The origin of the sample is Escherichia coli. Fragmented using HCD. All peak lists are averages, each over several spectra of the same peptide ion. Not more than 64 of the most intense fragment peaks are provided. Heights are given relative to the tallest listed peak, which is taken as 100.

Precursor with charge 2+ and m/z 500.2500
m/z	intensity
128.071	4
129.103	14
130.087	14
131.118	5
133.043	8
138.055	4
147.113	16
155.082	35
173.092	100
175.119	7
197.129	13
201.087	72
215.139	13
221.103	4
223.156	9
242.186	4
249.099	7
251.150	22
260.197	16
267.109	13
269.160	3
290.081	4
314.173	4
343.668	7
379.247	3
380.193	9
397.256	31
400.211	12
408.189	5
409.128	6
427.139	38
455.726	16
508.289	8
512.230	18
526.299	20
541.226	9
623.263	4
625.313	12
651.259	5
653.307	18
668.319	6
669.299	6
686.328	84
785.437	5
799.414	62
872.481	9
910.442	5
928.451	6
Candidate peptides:
  AEIC[Carbamidomethyl]EHLK (near certain)
Modifications: carbamidomethylation on C4
Elemental formula: C42H70N12O14S
Protein's organism: Escherichia coli
Residues the ladder does not order: none
Ions assigned: 129.103 -> y(1)-18 | 130.087 -> y(1)-17 | 133.043 -> C(cam) immonium | 147.113 -> y(1) | 173.092 -> a(2) | 201.087 -> b(2) | 223.156 -> int HL-28 | 242.186 -> y(2)-18 | 249.099 -> int EH-18 | 251.150 -> int HL | 260.197 -> y(2) | 267.109 -> int EH | 290.081 -> int C[Carbamidomethyl]E | 314.173 -> b(3) | 343.668 -> y(5)(2+) | 379.247 -> y(3)-18 | 380.193 -> int EHL | 397.256 -> y(3) | 400.211 -> y(6)(2+) | 409.128 -> int C[Carbamidomethyl]EH-18 | 427.139 -> int C[Carbamidomethyl]EH | 455.726 -> y(7)-18(2+) | 508.289 -> y(4)-18 | 526.299 -> y(4) | 668.319 -> y(5)-18 | 669.299 -> y(5)-17 | 686.328 -> y(5) | 799.414 -> y(6) | 910.442 -> y(7)-18 | 928.451 -> y(7)